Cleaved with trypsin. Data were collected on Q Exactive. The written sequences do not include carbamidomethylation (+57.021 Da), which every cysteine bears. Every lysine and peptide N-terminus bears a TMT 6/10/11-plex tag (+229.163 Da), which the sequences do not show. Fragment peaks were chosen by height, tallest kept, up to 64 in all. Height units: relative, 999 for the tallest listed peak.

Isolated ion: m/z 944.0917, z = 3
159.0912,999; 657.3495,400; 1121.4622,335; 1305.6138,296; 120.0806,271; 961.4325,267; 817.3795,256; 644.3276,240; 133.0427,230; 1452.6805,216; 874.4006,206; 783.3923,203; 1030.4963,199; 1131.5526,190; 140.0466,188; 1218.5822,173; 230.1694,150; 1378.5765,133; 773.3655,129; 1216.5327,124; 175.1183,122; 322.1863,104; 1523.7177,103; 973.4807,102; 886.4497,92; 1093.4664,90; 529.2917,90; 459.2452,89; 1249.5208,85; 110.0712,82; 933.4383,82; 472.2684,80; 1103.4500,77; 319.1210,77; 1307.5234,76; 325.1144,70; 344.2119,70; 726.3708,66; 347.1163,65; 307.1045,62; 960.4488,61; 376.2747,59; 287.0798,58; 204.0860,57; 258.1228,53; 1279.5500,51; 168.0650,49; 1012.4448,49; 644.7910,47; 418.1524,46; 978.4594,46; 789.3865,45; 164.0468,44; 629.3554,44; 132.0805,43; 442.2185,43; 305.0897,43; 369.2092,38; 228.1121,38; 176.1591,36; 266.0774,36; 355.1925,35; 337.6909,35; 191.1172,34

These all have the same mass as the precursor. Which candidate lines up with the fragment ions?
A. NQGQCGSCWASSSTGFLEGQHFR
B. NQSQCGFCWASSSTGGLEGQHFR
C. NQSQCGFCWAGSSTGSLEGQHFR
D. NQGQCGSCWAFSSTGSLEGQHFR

NQGQCGSCWAFSSTGSLEGQHFR, listed as D.

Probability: 99%
Assigned peaks: 110.07 = immonium H; 120.08 = immonium F; 133.04 = immonium C(cam); 159.09 = immonium W; 175.12 = y(1); 230.17 = tag ion; 258.12 = int. WA; 287.08 = int. CGS-H2O; 305.09 = int. CGS; 319.12 = int. CW-CO; 322.19 = y(2); 344.21 = b(1); 347.12 = int. CW; 418.15 = int. CWA; 442.22 = y(3)-NH3; 459.25 = y(3); 472.27 = b(2); 529.29 = b(3); 629.36 = a(4); 644.33 = y(5); 644.79 = y(12)-NH3++; 657.35 = b(4); 773.37 = y(6); 789.39 = a(5); 817.38 = b(5); 874.40 = b(6); 886.45 = y(7); 933.44 = a(7); 961.43 = b(7); 973.48 = y(8); 1030.50 = y(9); 1093.47 = a(8); 1103.45 = b(8)-H2O; 1121.46 = b(8); 1131.55 = y(10); 1218.58 = y(11); 1305.61 = y(12); 1378.58 = b(10); 1452.68 = y(13); 1523.72 = y(14)